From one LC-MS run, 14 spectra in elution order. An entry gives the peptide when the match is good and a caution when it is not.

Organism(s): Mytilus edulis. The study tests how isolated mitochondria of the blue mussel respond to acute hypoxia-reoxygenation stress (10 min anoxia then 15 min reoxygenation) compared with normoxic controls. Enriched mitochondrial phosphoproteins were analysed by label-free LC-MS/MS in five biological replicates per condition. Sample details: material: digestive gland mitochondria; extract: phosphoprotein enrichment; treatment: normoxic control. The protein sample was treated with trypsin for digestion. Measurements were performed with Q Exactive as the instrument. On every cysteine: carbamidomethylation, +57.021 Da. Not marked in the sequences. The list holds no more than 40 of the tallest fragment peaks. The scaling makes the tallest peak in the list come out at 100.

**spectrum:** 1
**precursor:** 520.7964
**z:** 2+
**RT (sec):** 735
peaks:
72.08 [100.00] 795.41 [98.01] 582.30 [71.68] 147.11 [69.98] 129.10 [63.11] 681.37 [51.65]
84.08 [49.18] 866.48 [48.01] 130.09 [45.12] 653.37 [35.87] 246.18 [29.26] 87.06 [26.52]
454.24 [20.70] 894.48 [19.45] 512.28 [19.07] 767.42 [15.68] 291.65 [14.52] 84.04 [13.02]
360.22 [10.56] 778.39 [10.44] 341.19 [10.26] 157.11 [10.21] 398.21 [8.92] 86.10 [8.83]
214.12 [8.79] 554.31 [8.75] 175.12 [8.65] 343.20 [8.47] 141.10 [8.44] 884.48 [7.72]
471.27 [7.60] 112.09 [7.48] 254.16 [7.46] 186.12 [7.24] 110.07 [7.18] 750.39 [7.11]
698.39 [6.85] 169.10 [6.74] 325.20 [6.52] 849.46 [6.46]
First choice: KGHNEKTVK [0.25]; VKTSQHNVK [0.25]
Another sequence also explains some of the peaks.
Annotation (best match): 72.08 imm V; 795.41 b(7); 147.11 y(1); 129.10 y(1)-H2O; 84.08 imm K-NH3; 866.48 a(8); 130.09 y(1)-NH3; 246.18 y(2); 87.06 imm N; 894.48 b(8); 512.28 parent-NH3^2+; 767.42 a(7); 84.04 imm E-H2O; 778.39 b(7)-NH3; 398.21 b(7)^2+; 186.12 b(2); 110.07 imm H; 169.10 b(2)-NH3

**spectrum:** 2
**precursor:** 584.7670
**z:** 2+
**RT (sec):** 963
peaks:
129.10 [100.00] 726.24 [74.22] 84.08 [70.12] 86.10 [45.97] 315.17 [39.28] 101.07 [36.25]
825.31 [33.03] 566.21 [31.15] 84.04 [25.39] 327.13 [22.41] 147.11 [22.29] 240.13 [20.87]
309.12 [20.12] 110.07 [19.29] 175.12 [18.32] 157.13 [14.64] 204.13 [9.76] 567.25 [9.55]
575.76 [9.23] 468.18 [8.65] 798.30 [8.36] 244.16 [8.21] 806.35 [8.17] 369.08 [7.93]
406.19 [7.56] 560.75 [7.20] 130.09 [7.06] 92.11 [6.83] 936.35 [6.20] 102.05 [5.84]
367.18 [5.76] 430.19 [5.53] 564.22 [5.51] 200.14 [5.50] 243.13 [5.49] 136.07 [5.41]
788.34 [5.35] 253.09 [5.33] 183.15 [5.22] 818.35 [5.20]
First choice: unassigned

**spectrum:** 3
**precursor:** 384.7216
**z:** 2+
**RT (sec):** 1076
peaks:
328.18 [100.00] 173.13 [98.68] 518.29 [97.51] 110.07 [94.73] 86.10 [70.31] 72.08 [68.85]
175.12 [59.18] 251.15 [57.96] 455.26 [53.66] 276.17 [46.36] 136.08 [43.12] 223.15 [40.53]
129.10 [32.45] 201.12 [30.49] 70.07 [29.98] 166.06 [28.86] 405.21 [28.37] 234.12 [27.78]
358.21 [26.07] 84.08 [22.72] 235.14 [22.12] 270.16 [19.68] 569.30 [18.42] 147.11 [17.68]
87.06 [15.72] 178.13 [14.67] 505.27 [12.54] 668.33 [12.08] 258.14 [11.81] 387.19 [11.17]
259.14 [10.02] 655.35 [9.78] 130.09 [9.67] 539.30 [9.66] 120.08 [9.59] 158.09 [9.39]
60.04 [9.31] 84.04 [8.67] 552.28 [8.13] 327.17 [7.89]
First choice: no confident match

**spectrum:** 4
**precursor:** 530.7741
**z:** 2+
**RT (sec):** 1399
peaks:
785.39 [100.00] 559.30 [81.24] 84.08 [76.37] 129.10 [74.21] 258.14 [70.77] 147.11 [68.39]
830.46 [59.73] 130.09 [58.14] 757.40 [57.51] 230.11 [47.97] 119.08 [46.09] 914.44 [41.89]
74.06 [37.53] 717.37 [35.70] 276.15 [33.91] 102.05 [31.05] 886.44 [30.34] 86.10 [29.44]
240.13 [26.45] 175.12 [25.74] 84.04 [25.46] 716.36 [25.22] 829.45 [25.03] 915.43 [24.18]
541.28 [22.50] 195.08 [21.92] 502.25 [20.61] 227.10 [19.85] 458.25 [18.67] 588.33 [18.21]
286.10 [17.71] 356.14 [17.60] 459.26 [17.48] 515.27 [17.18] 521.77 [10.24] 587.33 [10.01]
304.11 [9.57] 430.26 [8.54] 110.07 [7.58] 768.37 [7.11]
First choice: no reliable match

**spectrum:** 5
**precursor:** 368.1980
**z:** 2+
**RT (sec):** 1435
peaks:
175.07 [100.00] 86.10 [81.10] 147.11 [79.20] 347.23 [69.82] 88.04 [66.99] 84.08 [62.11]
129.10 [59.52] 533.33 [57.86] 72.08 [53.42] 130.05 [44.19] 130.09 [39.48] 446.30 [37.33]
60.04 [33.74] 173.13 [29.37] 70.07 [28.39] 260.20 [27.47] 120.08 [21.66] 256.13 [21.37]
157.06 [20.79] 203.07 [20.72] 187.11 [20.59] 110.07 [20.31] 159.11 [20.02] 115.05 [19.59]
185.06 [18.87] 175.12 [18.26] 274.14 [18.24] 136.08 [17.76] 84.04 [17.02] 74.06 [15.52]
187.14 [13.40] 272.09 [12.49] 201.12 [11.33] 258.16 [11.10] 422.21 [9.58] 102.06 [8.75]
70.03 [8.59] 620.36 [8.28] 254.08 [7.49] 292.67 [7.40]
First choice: DSSVSLK [0.95]
PTMs: none
Formula: C30H54N8O13
Residues whose order the peaks leave open: none
Annotation: 175.07 a(2); 86.10 imm L/I; 147.11 y(1); 347.23 y(3); 88.04 a(1); 84.08 imm K-NH3; 129.10 y(1)-H2O; 533.33 y(5); 72.08 imm V; 130.09 y(1)-NH3; 446.30 y(4); 60.04 imm S; 173.13 internal SL-CO; 260.20 y(2); 256.13 internal SSV-H2O; 203.07 b(2); 187.11 internal SV; 159.11 internal SV-CO; 185.06 b(2)-H2O; 274.14 internal SSV; 272.09 b(3)-H2O; 201.12 internal SL; 258.16 y(5)-H2O^2+; 620.36 y(6)

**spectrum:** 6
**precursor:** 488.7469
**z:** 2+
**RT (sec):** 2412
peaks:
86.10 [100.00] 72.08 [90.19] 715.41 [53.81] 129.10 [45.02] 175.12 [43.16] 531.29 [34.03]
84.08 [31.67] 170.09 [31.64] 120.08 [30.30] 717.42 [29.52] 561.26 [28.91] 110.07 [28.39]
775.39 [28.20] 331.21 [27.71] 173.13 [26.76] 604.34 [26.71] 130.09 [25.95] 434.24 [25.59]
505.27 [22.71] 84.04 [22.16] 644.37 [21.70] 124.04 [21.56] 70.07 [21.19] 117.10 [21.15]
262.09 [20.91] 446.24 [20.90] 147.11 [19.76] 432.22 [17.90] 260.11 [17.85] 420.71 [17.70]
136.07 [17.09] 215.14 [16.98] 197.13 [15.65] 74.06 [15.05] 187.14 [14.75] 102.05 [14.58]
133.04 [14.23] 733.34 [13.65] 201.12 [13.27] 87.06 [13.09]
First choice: TACINEIR [0.40]; TCAINEIR [0.25]
These differ by one swap of neighbours.
Annotation (best match): 86.10 imm L/I; 175.12 y(1); 531.29 y(4); 84.04 imm E-H2O; 644.37 y(5); 74.06 a(1); 102.05 imm E; 133.04 imm C(cam); 87.06 imm N

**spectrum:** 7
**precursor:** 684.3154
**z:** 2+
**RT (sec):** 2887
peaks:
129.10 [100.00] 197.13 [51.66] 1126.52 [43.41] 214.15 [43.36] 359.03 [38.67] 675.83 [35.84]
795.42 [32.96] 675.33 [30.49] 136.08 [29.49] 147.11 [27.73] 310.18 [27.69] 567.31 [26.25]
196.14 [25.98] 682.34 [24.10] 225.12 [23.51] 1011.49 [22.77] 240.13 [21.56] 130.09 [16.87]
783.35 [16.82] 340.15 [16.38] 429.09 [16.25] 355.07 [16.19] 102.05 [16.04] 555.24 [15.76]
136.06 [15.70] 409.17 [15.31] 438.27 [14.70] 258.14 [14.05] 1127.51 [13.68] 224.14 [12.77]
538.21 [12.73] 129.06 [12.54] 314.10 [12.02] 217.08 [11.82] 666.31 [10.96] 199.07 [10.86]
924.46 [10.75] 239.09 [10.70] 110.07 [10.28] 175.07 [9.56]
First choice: not identified

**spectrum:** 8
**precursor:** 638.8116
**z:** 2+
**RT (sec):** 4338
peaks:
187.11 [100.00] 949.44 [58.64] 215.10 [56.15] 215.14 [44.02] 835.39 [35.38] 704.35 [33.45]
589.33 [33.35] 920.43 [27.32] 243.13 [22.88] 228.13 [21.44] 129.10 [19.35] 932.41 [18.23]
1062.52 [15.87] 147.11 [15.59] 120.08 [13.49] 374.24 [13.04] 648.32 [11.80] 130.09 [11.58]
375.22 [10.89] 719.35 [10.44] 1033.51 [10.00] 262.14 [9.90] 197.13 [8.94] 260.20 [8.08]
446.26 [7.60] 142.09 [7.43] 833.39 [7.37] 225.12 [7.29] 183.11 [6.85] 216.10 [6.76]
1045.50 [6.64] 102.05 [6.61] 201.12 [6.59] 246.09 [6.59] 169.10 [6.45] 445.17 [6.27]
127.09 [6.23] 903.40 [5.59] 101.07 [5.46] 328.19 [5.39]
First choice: none found

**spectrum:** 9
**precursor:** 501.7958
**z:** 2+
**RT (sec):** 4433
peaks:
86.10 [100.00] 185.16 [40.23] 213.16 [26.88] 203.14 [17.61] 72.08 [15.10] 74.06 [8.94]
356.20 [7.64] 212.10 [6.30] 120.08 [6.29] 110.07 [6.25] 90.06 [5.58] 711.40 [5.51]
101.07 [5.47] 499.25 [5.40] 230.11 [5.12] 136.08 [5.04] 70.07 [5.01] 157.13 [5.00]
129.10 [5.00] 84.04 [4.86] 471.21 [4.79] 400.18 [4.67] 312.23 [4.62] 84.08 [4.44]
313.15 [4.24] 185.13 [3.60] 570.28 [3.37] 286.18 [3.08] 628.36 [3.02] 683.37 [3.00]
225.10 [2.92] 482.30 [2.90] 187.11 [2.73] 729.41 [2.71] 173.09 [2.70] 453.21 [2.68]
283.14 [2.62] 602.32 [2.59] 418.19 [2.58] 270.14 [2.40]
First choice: LVVSTQTALA [0.90]
PTMs: none
Formula: C44H79N11O15
Organism: Bos taurus
Residues whose order the peaks leave open: L1-V2, S4-Q6
Annotation: 86.10 imm L/I; 185.16 a(2); 213.16 b(2); 203.14 y(2); 72.08 imm V; 74.06 imm T; 212.10 internal TQ-H2O; 90.06 y(1); 711.40 b(7)-H2O; 101.07 imm Q; 230.11 internal TQ; 84.04 imm Q-NH3; 312.23 b(3); 185.13 y(2)-H2O; 286.18 internal VVS; 628.36 b(6); 482.30 b(5)-H2O; 187.11 internal VS; 729.41 b(7); 173.09 internal TA; 418.19 internal STQT

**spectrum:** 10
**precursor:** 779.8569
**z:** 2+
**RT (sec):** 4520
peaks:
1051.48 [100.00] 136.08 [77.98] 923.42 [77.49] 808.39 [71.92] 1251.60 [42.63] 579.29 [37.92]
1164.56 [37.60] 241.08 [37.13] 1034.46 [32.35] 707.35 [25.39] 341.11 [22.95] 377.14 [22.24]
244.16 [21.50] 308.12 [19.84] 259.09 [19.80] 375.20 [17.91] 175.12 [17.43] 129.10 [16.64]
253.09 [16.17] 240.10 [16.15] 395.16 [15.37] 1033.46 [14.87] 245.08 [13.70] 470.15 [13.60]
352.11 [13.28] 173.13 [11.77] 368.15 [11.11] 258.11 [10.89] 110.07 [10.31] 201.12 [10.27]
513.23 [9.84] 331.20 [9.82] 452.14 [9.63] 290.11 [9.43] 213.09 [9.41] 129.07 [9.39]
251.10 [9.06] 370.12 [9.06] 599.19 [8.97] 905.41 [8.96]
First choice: unknown

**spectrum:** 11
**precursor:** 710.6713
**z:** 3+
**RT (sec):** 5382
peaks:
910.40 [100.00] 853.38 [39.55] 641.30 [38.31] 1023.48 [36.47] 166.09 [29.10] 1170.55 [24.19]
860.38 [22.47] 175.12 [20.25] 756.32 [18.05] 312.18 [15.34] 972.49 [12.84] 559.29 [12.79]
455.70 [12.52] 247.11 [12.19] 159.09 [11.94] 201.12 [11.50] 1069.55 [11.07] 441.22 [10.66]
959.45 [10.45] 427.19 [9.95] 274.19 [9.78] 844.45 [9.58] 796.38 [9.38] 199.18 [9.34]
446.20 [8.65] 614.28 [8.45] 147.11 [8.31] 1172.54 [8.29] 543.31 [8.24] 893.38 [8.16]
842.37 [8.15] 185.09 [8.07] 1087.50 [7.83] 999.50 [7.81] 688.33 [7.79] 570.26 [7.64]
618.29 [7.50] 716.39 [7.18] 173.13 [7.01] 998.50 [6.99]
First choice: unknown

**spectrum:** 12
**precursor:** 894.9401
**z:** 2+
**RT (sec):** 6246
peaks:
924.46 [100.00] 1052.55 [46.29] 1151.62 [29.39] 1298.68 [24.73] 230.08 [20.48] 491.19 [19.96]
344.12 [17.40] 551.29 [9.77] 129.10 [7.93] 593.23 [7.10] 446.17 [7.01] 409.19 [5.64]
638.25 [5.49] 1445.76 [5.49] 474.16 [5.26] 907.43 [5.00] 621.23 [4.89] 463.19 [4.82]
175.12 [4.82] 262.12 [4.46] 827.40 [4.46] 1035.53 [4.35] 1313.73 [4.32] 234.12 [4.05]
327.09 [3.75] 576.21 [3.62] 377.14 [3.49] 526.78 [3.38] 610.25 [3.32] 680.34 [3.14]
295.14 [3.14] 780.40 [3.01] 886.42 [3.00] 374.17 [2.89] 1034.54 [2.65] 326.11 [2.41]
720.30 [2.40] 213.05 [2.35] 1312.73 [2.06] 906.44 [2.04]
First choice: no peptide assigned

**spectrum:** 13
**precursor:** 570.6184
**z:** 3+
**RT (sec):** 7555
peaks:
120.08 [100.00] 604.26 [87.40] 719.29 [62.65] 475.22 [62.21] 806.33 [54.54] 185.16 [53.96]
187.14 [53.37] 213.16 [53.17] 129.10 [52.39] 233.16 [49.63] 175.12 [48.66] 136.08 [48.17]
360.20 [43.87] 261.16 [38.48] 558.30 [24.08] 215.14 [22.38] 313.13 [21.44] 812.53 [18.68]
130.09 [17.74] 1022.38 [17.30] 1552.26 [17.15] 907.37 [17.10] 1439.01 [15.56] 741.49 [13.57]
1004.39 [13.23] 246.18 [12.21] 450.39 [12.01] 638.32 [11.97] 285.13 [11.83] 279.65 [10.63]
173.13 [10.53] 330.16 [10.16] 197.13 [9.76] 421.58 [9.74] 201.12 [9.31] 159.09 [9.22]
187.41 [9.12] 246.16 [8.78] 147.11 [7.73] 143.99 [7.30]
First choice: no confident match

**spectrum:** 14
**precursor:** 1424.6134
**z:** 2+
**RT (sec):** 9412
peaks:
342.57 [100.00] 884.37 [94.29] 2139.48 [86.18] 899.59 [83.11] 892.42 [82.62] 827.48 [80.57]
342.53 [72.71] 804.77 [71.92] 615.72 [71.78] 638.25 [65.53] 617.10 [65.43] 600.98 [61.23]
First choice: no reliable match